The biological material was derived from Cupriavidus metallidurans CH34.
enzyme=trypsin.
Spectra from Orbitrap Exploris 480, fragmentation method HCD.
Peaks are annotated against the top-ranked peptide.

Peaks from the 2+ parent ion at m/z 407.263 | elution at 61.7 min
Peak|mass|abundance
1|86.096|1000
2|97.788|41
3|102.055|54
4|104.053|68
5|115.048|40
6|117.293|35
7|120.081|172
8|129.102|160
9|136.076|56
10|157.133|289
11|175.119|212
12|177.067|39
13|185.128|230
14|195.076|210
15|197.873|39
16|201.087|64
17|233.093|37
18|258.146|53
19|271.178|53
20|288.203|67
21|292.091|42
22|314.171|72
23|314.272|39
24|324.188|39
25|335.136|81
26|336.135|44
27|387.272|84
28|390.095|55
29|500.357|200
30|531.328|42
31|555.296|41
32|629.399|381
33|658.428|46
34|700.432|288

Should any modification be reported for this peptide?
No, there is none to report.

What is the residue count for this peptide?
Number of residues: 7.

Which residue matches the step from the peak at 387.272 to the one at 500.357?
Gap: 113.085 | Match: leucine or isoleucine (L/I) | Residue mass: 113.084

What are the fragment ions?
imm L/I	86.096
imm E	102.055
a(2)+	157.133
y(1)+	175.119
b(2)+	185.128
internal AE	201.087
y(2)-NH3+	271.178
y(2)+	288.203
b(3)+	314.171
y(3)+	387.272
y(4)+	500.357
y(5)+	629.399
y(6)+	700.432

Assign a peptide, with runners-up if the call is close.
LAELVIR
Est. probability: 0.99

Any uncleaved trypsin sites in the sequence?
The peptide contains none.

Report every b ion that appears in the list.
b2 and b3.